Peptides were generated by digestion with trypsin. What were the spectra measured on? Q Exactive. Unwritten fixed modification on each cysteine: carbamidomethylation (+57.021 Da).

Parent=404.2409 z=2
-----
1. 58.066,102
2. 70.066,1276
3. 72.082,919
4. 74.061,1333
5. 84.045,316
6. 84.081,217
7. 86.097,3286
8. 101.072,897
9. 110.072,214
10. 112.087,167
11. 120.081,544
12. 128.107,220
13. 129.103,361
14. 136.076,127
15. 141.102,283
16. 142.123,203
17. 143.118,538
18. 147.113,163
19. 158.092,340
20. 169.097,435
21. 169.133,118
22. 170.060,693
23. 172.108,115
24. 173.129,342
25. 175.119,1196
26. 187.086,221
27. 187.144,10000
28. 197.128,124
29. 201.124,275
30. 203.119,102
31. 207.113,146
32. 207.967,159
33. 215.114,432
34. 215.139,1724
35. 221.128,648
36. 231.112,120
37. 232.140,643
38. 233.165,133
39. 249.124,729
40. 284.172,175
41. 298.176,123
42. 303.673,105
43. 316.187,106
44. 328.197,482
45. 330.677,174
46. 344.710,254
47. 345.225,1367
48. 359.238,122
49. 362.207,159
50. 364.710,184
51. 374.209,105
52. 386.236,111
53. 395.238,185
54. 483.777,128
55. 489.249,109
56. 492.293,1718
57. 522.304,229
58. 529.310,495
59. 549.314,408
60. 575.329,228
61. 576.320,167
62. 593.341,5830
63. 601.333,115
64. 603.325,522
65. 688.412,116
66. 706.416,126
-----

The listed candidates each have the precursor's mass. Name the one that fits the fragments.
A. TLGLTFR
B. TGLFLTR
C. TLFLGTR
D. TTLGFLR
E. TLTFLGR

Choose E, TLTFLGR.

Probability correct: 99%
Annotated peaks: 175.119 [y1]; 232.140 [y2]; 345.225 [y3]; 492.293 [y4]; 593.341 [y5]; 215.139 [b2]; 316.187 [b3]; 158.092 [y1-NH3]; 215.114 [y2-NH3]; 328.197 [y3-NH3]; 575.329 [y5-H2O]; 576.320 [y5-NH3]; 688.412 [y6-H2O]; 344.710 [y6-H2O^2]; 197.128 [b2-H2O]; 298.176 [b3-H2O]; 74.061 [a1]; 187.144 [a2]; 395.238 [parent-H2O^2]; 221.128 [TF-CO internal]; 231.112 [TF-H2O internal]; 249.124 [TF internal]; 362.207 [LTF internal]; 86.097 [imm. L/I]; 112.087 [imm. R-NH3]; 120.081 [imm. F]